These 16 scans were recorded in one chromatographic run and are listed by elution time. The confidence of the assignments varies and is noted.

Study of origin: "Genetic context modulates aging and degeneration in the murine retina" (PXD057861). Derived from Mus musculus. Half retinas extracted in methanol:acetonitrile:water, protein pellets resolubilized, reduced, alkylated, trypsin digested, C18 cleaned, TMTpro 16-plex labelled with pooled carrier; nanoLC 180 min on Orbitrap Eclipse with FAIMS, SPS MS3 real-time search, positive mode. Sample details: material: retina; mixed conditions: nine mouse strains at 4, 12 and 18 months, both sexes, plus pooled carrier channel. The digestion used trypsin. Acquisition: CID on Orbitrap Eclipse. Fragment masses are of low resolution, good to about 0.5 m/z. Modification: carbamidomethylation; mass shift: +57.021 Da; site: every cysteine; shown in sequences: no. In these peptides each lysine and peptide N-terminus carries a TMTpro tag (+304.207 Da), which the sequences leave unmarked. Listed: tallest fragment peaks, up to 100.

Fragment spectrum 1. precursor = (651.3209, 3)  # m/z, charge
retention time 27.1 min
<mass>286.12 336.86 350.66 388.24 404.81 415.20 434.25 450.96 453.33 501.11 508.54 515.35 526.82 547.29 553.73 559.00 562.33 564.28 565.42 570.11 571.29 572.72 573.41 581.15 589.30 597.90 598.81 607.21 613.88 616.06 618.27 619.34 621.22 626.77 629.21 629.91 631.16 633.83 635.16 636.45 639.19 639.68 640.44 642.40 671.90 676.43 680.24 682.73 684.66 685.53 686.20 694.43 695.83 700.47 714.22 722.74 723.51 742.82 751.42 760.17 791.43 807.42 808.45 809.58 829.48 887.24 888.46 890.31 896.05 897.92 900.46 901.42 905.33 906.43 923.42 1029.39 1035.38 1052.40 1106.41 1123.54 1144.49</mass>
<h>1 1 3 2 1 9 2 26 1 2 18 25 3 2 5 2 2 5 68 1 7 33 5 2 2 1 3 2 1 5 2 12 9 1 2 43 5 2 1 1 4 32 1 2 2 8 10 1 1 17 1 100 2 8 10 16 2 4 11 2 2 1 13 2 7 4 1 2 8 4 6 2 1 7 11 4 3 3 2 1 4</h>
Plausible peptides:
* EHEEAEN[Deamidated]NEGGK (confidence 95%)
* EHEEAENN[Deamidated]EGGK (confidence 5%)
The doubt is over which residue is modified.
Molecular formula: C68[13C]14H128N18[15N]4O32 | Precursor error: -0.4 ppm | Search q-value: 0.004
Peak identities for the leading candidate: y(2) = 508.54 | y(3) = 565.42 | y(4) = 694.43 | y(5) = 808.45 | y(6) = 923.42 | y(7) = 1052.40 | y(7)++ = 526.82 | y(8)++ = 562.33 | y(11)++ = 760.17 | b(2) = 571.29 | b(3) = 700.47 | b(3)++ = 350.66 | b(4) = 829.48 | b(4)++ = 415.20 | b(5) = 900.46 | b(5)++ = 450.96 | b(6) = 1029.39 | b(6)++ = 515.35 | b(7) = 1144.49 | b(7)++ = 572.72 | b(8)++ = 629.91 | b(10)++ = 722.74 | y(4)-H2O = 676.43 | y(5)-NH3 = 791.43 | y(6)-NH3 = 906.43 | b(9)-H2O++ = 685.53 | b(8)-H2O++ or b(8)-NH3++ = 621.22 | b(10)-H2O++ or b(10)-NH3++ = 714.22 | y(5) isotope = 809.58 | b(5) isotope = 901.42

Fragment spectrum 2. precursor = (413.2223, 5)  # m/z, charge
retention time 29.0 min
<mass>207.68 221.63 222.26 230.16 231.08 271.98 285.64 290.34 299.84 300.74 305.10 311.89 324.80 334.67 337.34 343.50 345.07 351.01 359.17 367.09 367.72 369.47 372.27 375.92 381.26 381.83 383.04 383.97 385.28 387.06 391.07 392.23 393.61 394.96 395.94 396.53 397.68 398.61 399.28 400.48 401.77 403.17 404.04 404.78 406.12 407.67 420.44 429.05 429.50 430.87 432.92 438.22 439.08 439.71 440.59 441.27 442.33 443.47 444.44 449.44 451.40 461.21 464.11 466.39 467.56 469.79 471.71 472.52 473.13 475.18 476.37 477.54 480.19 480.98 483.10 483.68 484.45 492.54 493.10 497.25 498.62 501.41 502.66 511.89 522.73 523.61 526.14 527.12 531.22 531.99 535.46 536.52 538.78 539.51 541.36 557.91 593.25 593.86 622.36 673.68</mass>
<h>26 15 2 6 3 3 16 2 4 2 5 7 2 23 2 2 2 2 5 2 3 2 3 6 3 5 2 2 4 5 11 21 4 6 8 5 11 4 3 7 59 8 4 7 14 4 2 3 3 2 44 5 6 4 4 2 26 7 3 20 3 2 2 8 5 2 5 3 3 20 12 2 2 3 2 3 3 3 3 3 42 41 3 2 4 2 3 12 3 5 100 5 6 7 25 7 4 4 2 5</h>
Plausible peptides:
* HQFCALHNQPPRPR (confidence 98%)
Molecular formula: C84[13C]7H141N29[15N]2O22S | Precursor error: -0.6 ppm | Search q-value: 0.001
Peak identities: y(5) = 622.36 | y(7)++ = 432.92 | y(8)++ = 501.41 | y(8)+++ = 334.67 | y(10)+++ = 395.94 | y(11)+++ = 449.44 | y(12)+++ = 498.62 | b(1) = 442.33 | b(1)++ = 221.63 | b(2)++ = 285.64 | b(1) isotope = 443.47

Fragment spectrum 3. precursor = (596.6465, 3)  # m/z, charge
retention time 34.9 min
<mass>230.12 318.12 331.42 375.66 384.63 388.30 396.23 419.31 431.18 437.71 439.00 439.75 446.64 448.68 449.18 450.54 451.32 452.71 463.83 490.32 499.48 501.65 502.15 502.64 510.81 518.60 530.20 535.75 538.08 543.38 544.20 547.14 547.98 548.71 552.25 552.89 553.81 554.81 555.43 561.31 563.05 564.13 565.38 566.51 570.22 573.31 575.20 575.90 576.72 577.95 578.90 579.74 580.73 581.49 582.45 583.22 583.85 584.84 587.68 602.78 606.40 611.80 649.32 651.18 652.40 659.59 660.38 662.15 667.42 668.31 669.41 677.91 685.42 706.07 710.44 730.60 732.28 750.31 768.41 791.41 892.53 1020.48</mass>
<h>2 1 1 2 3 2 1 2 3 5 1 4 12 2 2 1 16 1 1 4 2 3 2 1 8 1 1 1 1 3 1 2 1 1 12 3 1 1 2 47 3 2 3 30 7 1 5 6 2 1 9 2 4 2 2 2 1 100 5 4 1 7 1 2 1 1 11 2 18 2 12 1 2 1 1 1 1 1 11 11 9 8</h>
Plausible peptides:
* NAGDETQTTDK (confidence 99%)
Molecular formula: C61[13C]14H124N16[15N]4O29 | Precursor error: -1.0 ppm | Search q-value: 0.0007
Peak identities: y(1) = 451.32 | y(2) = 566.51 | y(3) = 667.42 | y(4) = 768.41 | b(2) = 490.32 | b(5) = 791.41 | b(6) = 892.53 | b(6)++ = 446.64 | b(7) = 1020.48 | b(7)++ = 510.81 | b(8)++ = 561.31 | b(9)++ = 611.80 | b(10)++ = 669.41 | y(5)-H2O++ = 439.75 | b(6)-H2O++ = 437.71 | b(8)-H2O++ = 552.25 | b(9)-H2O++ = 602.78 | b(10)-H2O++ = 660.38 | y(3) isotope = 668.31

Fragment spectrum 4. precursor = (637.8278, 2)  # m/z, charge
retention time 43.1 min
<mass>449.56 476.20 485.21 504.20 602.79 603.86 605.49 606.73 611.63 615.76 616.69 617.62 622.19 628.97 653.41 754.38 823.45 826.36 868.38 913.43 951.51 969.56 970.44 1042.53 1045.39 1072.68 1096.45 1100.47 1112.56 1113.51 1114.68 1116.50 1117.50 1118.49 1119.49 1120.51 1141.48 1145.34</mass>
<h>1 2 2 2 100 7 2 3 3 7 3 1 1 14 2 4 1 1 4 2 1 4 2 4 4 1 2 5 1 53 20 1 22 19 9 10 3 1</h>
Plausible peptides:
* GSGFTNTMR (confidence 90%)
Molecular formula: C47[13C]7H88N14[15N]2O17S | Precursor error: +0.1 ppm | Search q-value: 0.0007
Peak identities: y(8) = 913.43 | b(4) = 653.41 | b(5) = 754.38 | b(6) = 868.38 | b(7) = 969.56 | b(8) = 1100.47 | parent-H2O++ = 628.97 | b(7) isotope = 970.44

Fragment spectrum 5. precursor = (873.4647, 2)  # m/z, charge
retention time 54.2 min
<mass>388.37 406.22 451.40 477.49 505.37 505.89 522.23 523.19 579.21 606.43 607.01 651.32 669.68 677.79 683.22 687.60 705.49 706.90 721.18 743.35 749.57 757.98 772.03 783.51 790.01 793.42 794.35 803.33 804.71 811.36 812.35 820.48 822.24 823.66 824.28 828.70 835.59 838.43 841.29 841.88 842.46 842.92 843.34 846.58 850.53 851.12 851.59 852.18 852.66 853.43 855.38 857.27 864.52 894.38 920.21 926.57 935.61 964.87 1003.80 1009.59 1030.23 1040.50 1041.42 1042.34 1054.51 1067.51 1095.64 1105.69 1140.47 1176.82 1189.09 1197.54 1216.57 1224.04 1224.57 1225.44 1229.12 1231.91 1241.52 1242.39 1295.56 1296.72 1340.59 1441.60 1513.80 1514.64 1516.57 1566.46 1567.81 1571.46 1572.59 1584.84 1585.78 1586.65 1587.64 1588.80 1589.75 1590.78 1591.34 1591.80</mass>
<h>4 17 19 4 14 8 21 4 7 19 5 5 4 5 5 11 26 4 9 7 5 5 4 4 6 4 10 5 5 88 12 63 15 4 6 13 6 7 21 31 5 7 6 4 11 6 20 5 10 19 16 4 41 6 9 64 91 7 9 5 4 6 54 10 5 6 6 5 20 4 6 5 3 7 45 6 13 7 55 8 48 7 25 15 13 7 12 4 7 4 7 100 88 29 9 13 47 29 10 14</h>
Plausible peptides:
* TVTVN[Deamidated]DCEAK (confidence 99%)
Molecular formula: C61[13C]14H126N14[15N]4O26S | Precursor error: -0.8 ppm | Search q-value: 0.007
Peak identities: y(1) = 451.40 | y(2) = 522.23 | y(3) = 651.32 | y(4) = 811.36 | y(5) = 926.57 | y(6) = 1041.42 | y(7) = 1140.47 | y(8) = 1241.52 | y(9) = 1340.59 | b(1) = 406.22 | b(2) = 505.37 | b(3) = 606.43 | b(4) = 705.49 | b(5) = 820.48 | b(6) = 935.61 | b(7) = 1095.64 | b(8) = 1224.57 | b(9) = 1295.56 | y(4)-H2O = 793.42 | y(4)-NH3 = 794.35 | b(5)-NH3 = 803.33 | a(7) = 1067.51 | parent-H2O++ = 864.52 | y(2) isotope = 523.19 | y(4) isotope = 812.35 | y(6) isotope = 1042.34 | b(8) isotope = 1225.44 | y(8) isotope = 1242.39 | b(9) isotope = 1296.72

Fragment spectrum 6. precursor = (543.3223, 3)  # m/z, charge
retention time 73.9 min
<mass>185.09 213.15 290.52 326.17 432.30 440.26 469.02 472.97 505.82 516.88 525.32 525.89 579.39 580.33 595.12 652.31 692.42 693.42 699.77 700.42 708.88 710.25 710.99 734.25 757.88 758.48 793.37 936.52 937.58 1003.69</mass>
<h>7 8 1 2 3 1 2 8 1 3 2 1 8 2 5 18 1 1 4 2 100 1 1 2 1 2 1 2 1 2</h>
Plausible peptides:
* TSSGAEVIQK (confidence 40%)
* something unlisted (confidence 60%)
Peak identities: y(2) = 579.39 | b(7) = 936.52 | b(7) isotope = 937.58

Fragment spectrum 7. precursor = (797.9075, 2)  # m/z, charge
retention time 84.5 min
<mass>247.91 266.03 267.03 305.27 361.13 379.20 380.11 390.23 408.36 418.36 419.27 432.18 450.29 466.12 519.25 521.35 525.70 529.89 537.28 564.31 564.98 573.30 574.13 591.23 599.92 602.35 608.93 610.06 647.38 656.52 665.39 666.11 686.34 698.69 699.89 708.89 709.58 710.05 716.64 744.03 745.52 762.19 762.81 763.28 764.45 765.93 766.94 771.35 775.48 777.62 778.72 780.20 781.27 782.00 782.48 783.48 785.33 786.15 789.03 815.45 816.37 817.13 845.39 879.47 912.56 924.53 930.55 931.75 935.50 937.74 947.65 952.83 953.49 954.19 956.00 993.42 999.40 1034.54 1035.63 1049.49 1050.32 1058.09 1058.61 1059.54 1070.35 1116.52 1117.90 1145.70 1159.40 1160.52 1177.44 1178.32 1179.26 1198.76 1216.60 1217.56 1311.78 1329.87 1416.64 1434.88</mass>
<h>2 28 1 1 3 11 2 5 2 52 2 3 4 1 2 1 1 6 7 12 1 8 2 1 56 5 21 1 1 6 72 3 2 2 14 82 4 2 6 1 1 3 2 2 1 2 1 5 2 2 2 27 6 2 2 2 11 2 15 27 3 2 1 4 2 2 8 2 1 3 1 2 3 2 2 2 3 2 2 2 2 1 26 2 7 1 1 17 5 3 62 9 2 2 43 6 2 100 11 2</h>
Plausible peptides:
* LPSNVDQSALSC (confidence 99%)
Molecular formula: C60[13C]7H112N16[15N]2O24S | Precursor error: +0.7 ppm | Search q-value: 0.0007
Peak identities: y(2) = 266.03 | y(3) = 379.20 | y(4) = 450.29 | y(5) = 537.28 | y(6) = 665.39 | y(7) = 780.20 | y(8) = 879.47 | y(9) = 993.42 | y(11) = 1177.44 | b(1) = 418.36 | b(3) = 602.35 | b(4) = 716.64 | b(5) = 815.45 | b(6) = 930.55 | b(7) = 1058.61 | b(8) = 1145.70 | b(9) = 1216.60 | b(10) = 1329.87 | b(11) = 1416.64 | y(3)-H2O = 361.13 | y(4)-H2O = 432.18 | y(5)-H2O = 519.25 | y(7)-H2O = 762.19 | y(11)-H2O = 1159.40 | b(6)-H2O = 912.56 | b(9)-H2O = 1198.76 | a(1) = 390.23 | parent-H2O++ = 789.03 | y(3) isotope = 380.11 | b(1) isotope = 419.27 | y(7) isotope = 781.27 | b(5) isotope = 816.37 | b(6) isotope = 931.75 | b(7) isotope = 1059.54 | y(11) isotope = 1178.32 | b(9) isotope = 1217.56

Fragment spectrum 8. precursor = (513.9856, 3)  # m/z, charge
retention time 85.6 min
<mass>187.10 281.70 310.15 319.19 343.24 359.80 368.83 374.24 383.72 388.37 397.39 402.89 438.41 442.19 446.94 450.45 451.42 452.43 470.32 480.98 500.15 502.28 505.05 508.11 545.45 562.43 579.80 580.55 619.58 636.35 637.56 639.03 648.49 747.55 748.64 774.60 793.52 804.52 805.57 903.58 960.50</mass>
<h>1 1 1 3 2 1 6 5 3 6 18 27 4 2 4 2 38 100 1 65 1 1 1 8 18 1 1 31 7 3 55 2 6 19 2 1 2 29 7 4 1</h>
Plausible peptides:
* VMIVGVGEK (confidence 99%)
Molecular formula: C57[13C]14H124N12[15N]4O18S | Precursor error: -0.1 ppm | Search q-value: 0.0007
Peak identities: y(1) = 451.42 | y(2) = 580.55 | y(3) = 637.56 | y(3)++ = 319.19 | y(4)++ = 368.83 | y(5) = 793.52 | y(5)++ = 397.39 | y(6)++ = 446.94 | b(3) = 648.49 | b(4) = 747.55 | b(4)++ = 374.24 | b(5) = 804.52 | b(5)++ = 402.89 | b(6) = 903.58 | b(6)++ = 452.43 | b(7)++ = 480.98 | b(8)++ = 545.45 | y(3)-H2O = 619.58 | y(5)-H2O++ = 388.37 | parent-H2O+++ = 508.11 | b(4) isotope = 748.64 | b(5) isotope = 805.57

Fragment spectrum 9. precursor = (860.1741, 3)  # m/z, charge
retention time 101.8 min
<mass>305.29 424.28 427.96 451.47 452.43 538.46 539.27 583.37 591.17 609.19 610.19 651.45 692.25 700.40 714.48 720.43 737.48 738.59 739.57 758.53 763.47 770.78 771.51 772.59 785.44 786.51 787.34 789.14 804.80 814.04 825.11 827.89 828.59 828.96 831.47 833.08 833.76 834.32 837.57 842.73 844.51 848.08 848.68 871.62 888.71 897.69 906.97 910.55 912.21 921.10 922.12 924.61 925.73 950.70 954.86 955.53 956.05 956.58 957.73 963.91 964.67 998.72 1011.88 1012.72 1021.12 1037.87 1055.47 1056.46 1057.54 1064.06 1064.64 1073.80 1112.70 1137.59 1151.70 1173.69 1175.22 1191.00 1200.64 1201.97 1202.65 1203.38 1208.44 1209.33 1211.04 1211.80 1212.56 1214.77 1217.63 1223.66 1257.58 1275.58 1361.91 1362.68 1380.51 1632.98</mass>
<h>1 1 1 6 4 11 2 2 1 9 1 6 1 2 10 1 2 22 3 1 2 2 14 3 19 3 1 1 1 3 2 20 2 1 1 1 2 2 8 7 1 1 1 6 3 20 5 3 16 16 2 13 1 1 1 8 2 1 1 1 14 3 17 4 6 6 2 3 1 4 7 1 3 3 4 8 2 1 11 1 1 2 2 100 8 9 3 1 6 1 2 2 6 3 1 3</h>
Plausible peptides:
* FMSDKPLNLSVSLSK (confidence 99%)
Molecular formula: C98[13C]21H199N21[15N]6O32S | Precursor error: -0.7 ppm | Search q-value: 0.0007
Peak identities: y(1) = 451.47 | y(2) = 538.46 | y(3) = 651.45 | y(4) = 738.59 | y(5) = 837.57 | y(6) = 924.61 | y(8) = 1151.70 | y(10) = 1361.91 | y(11)++ = 897.69 | y(13)++ = 998.72 | b(4) = 785.44 | b(5) = 1217.63 | b(7)++ = 714.48 | b(8)++ = 771.51 | b(9)++ = 827.89 | b(10)++ = 871.62 | b(11)++ = 921.10 | b(12)++ = 964.67 | b(13)++ = 1021.12 | y(11)-H2O++ = 888.71 | b(5)-NH3 = 1200.64 | b(11)-H2O++ = 912.21 | y(12)++ or b(12)-H2O++ = 955.53 | y(2) isotope = 539.27 | y(4) isotope = 739.57 | b(4) isotope = 786.51 | y(6) isotope = 925.73

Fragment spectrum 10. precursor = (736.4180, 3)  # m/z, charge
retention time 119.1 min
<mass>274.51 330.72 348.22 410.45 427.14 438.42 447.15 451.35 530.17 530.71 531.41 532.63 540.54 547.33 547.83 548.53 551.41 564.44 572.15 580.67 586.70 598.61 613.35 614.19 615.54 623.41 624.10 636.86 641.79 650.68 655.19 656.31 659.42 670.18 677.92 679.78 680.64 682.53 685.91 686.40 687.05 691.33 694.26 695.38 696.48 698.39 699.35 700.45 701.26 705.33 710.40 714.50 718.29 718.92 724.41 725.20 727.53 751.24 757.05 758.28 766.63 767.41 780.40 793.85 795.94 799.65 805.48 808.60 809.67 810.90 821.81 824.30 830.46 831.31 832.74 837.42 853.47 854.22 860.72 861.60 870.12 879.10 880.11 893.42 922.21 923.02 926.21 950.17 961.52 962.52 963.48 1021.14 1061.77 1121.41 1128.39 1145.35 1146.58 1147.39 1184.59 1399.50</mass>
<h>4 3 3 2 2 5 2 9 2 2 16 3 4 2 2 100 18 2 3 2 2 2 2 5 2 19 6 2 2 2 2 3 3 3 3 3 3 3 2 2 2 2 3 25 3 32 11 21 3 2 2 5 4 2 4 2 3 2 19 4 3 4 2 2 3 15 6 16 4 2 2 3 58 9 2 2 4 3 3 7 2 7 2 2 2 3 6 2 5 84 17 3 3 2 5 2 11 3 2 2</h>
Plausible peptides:
* SFPYYPSPGVLFPK (confidence 99%)
Molecular formula: C97[13C]14H161N17[15N]4O25 | Precursor error: -0.1 ppm | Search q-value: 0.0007
Peak identities: y(1) = 451.35 | y(2) = 548.53 | y(3) = 695.38 | y(4) = 808.60 | y(7) = 1061.77 | y(9)++ = 623.41 | b(4) = 799.65 | b(5) = 962.52 | b(7) = 1146.58 | b(10)++ = 700.45 | b(11)++ = 757.05 | b(12)++ = 830.46 | y(7)++ or y(2)-NH3 = 531.41 | y(3) isotope = 696.48 | y(4) isotope = 809.67 | b(5) isotope = 963.48 | b(7) isotope = 1147.39

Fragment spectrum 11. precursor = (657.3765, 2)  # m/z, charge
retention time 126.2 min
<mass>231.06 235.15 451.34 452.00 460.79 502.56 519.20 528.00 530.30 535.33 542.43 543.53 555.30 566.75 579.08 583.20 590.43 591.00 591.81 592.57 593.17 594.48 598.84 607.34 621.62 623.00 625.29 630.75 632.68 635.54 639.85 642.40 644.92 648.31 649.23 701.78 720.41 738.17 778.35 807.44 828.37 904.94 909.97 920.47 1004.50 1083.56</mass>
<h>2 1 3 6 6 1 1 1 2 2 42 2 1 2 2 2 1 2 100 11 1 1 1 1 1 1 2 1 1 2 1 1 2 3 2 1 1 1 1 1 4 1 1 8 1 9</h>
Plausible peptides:
* LCAASLYVL (confidence 85%)
* something unlisted (confidence 15%)
Molecular formula: C54[13C]7H101N11[15N]2O16S | Precursor error: -0.1 ppm | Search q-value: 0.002
Peak identities: y(2) = 231.06 | b(6) = 920.47 | b(7) = 1083.56

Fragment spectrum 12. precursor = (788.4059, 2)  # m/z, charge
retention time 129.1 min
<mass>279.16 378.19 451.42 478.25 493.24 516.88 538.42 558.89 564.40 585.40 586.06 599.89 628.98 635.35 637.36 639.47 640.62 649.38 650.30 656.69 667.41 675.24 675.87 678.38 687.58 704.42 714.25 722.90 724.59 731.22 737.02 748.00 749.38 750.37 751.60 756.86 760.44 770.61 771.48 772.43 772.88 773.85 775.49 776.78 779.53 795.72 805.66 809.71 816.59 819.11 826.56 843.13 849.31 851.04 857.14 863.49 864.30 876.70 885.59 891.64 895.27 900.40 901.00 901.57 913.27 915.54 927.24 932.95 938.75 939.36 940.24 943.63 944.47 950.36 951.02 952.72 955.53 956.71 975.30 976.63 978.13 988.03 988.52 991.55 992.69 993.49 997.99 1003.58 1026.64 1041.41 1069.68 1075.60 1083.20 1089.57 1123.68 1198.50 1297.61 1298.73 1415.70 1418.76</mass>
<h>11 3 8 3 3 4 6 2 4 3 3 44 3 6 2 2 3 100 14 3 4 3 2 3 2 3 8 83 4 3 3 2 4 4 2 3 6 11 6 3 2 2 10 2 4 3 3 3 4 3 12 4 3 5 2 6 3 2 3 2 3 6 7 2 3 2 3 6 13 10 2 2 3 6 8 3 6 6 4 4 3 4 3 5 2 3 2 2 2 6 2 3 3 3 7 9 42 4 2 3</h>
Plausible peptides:
* GMYGIENEVFL (confidence 90%)
Molecular formula: C66[13C]7H111N13[15N]2O21S | Precursor error: -0.2 ppm | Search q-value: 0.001
Peak identities: y(2) = 279.16 | y(3) = 378.19 | y(6) = 750.37 | y(7) = 863.49 | b(2) = 493.24 | b(5) = 826.56 | b(6) = 955.53 | b(8) = 1198.50 | b(9) = 1297.61 | y(7) isotope = 864.30 | b(9) isotope = 1298.73

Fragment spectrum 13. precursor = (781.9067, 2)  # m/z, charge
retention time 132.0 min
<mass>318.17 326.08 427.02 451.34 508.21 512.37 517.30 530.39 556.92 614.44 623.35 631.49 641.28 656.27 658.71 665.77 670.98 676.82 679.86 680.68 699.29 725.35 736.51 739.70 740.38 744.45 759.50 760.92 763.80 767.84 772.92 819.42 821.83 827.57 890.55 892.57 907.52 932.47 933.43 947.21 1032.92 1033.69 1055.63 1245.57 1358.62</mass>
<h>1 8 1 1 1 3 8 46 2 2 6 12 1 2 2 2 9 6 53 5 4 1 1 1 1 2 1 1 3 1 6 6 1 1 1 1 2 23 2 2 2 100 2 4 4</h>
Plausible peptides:
* TYSYLTPDLW (confidence 99%)
Molecular formula: C69[13C]7H108N12[15N]2O21 | Precursor error: -0.0 ppm | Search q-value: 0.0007
Peak identities: y(4) = 530.39 | y(5) = 631.49 | y(6) = 744.45 | b(4) = 819.42 | b(5) = 932.47 | b(6) = 1033.69 | b(8) = 1245.57 | b(9) = 1358.62 | y(4)-H2O = 512.37 | parent-H2O++ = 772.92 | b(5) isotope = 933.43

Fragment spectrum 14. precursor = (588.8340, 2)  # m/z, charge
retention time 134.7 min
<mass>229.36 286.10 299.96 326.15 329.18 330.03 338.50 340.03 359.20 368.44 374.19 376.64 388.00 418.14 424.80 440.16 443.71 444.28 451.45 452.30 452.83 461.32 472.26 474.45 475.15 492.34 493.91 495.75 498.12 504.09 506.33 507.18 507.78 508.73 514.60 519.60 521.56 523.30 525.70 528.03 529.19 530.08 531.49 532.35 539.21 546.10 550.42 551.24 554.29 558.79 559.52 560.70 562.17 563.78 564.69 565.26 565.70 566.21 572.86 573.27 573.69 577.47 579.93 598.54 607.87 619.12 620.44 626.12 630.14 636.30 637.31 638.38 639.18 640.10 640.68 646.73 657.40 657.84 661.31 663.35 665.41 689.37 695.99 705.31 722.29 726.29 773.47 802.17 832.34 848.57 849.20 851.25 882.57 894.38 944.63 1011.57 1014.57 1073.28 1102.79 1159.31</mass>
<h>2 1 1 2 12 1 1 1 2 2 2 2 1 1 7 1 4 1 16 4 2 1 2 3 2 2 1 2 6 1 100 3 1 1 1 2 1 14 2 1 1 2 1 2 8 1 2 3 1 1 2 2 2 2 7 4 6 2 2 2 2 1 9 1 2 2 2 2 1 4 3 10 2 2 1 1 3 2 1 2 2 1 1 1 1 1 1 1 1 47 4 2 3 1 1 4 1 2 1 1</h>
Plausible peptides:
* FVSPIYF (confidence 95%)
Molecular formula: C54[13C]7H86N8[15N]2O13 | Precursor error: -1.4 ppm | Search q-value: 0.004
Peak identities: y(2) = 329.18 | y(4) = 539.21 | b(1) = 452.30 | b(2) = 551.24 | b(3) = 638.38 | b(5) = 848.57 | b(6) = 1011.57 | b(3)-H2O = 620.44 | a(2) = 523.30 | parent-H2O++ = 579.93 | b(3) isotope = 639.18

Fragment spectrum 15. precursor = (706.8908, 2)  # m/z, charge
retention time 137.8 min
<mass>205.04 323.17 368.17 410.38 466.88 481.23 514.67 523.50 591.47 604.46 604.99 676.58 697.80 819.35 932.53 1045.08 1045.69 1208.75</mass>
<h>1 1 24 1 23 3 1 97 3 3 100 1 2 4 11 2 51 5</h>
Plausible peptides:
* SQAIDLLYW (confidence 99%)
Molecular formula: C61[13C]7H102N12[15N]2O18 | Precursor error: -0.1 ppm | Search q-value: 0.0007
Peak identities: y(1) = 205.04 | y(2) = 368.17 | y(3) = 481.23 | b(3) = 591.47 | b(5) = 819.35 | b(6) = 932.53 | b(7) = 1045.69 | b(8) = 1208.75 | parent-H2O++ = 697.80

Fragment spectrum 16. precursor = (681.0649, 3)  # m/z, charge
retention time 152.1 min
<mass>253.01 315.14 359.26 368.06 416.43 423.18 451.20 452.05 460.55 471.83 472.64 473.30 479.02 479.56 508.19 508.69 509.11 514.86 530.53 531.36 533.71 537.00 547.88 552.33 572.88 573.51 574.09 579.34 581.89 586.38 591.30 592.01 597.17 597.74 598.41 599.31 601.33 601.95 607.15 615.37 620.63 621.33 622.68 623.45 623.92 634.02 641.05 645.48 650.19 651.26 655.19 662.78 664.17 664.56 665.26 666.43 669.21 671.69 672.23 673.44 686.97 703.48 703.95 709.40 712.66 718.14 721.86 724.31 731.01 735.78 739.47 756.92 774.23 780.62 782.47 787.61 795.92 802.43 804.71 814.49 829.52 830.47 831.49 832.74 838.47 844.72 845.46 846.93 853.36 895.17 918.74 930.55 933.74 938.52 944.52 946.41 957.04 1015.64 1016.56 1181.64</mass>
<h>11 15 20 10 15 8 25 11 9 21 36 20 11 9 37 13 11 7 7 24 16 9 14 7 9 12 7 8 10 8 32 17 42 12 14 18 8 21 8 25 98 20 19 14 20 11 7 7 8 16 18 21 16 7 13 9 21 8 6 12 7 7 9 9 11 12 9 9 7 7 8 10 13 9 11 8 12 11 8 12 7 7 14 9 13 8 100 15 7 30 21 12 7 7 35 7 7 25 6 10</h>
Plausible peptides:
* LIWQPPAAPNGIILAY (confidence 90%)
Molecular formula: C93[13C]7H154N20[15N]2O23 | Precursor error: -0.2 ppm | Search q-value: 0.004
Peak identities: y(2) = 253.01 | b(2) = 531.36 | b(4) = 845.46 | b(8) = 1181.64 | b(8)++ = 591.30 | b(13)++ = 838.47 | b(14)++ = 895.17 | b(15)++ = 930.55 | b(13)-H2O++ = 829.52